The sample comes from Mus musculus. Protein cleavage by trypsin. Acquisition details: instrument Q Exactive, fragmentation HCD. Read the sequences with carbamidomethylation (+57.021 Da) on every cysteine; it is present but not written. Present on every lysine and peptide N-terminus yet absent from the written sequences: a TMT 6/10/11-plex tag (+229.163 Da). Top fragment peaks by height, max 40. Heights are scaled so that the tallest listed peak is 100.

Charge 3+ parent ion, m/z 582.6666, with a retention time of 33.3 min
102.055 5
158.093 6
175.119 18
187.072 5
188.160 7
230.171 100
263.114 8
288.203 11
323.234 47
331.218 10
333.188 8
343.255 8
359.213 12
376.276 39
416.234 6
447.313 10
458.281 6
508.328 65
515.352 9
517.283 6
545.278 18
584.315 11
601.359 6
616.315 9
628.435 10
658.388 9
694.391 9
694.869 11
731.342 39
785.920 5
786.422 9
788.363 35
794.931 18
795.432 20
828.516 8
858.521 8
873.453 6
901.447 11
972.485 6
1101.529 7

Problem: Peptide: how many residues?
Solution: Residues: 12.

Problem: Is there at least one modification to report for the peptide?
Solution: No modifications to list.

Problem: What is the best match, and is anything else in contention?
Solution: EGEADGIAELRK
Confidence in the match: high, 99%

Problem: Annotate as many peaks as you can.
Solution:
- imm. E, 102.055
- internal GE, 187.072
- whole tag, 230.171
- y3 2+, 323.234
- a1, 331.218
- b1, 359.213
- y1, 376.276
- b2, 416.234
- y7 2+, 508.328
- y2-NH3, 515.352
- a3, 517.283
- b3, 545.278
- y9 2+, 601.359
- b4, 616.315
- y3-NH3, 628.435
- y11 2+, 694.391
- b5, 731.342
- b6, 788.363
- y5-NH3, 828.516
- a7, 873.453
- b7, 901.447
- b8, 972.485
- b9, 1101.529

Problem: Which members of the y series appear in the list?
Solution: y1, y3, y7, y9 and y11.

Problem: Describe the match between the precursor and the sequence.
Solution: We calculate m/z 582.6648, so the error is +3.1 ppm.

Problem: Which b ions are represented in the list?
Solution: b1, b2, b3, b4, b5, b6, b7, b8 and b9.